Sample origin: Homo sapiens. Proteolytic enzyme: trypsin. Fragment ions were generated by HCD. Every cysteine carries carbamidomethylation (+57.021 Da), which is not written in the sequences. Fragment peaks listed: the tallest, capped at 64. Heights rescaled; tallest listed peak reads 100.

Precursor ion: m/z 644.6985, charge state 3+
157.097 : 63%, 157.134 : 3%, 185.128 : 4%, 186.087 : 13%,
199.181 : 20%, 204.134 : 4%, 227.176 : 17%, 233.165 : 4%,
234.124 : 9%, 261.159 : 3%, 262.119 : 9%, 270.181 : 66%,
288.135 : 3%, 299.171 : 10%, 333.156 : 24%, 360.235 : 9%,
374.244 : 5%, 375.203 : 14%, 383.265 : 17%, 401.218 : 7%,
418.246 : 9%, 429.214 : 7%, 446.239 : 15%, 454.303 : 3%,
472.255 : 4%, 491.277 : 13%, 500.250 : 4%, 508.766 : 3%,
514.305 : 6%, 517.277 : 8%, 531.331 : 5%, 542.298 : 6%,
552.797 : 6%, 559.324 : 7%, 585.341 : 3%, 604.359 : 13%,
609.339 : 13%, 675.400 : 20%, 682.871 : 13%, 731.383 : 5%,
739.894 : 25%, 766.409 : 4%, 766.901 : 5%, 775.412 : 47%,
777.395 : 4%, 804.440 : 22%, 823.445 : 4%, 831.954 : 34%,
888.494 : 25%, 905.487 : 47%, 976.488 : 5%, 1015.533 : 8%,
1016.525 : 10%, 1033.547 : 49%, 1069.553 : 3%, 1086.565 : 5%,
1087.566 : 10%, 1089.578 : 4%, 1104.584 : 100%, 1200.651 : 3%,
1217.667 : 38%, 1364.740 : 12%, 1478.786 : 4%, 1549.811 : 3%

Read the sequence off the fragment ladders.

The precursor ion at m/z 644.6985 carries charge 3+, so its neutral mass is 1931.074 Da.

The y-ion series, read from the C-terminus, with a start of 19.018 (water plus a proton):
y2 204.134: +185.116 = perhaps G + K (order unknown)
y3 360.235: +156.101 = R
y4 491.277: +131.042 = M
y5 604.359: +113.082 = L/I
y6 675.400: +71.041 = A
y7 804.440: +129.040 = E
y8 905.487: +101.047 = T
y9 1033.547: +128.060 = Q
y10 1104.584: +71.037 = A
y11 1217.667: +113.083 = L/I
y12 1364.740: +147.073 = F
y13 1478.786: +114.046 = N
y14 1549.811: +71.025 = A
Beyond the last y ion, up to the whole peptide (MH+): 382.27 = a gap (residues unknown)

The b series goes from the N-terminus, and its starting value is a proton (1.007):
b? 157.097: +156.090 = perhaps R, or G + V (order unknown)
b? 270.181: +113.084 = L/I
b? 383.265: +113.084 = L/I
b? 454.303: +71.038 = A

Together the steps give (156.090 Da)LLANFLAQTEALMR(185.116 Da), with each open stretch written as its mass. L stands for leucine or isoleucine, which have the same mass.

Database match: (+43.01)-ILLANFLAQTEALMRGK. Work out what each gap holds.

156.090 = (+43.01)-I (calculated 156.090)
185.116 = GK (calculated 185.116)
Its calculated mass is 1931.066 Da, and the precursor gives 1931.074.

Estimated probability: 99%
Identified fragments:
204.134,y(2)+
360.235,y(3)+
491.277,y(4)+
604.359,y(5)+
675.400,y(6)+
804.440,y(7)+
905.487,y(8)+
1033.547,y(9)+
517.277,y(9)++
1104.584,y(10)+
552.797,y(10)++
1217.667,y(11)+
609.339,y(11)++
1364.740,y(12)+
682.871,y(12)++
1478.786,y(13)+
739.894,y(13)++
1549.811,y(14)+
775.412,y(14)++
831.954,y(15)++
888.494,y(16)++
157.097,b(1)+
270.181,b(2)+
383.265,b(3)+
454.303,b(4)+
1015.533,y(9)-H2O+
1016.525,y(9)-NH3+
508.766,y(9)-NH3++
1086.565,y(10)-H2O+
1087.566,y(10)-NH3+
1200.651,y(11)-NH3+
731.383,y(13)-NH3++
766.409,y(14)-H2O++
766.901,y(14)-NH3++
823.445,y(15)-NH3++
157.134,LA-CO internal
185.128,LA internal
186.087,AN internal
199.181,LL-CO internal
227.176,LL internal
233.165,FL-CO internal
234.124,NF-CO internal
261.159,FL internal
262.119,NF internal
299.171,LAN internal
333.156,ANF internal
375.203,NFL internal
446.239,LANF internal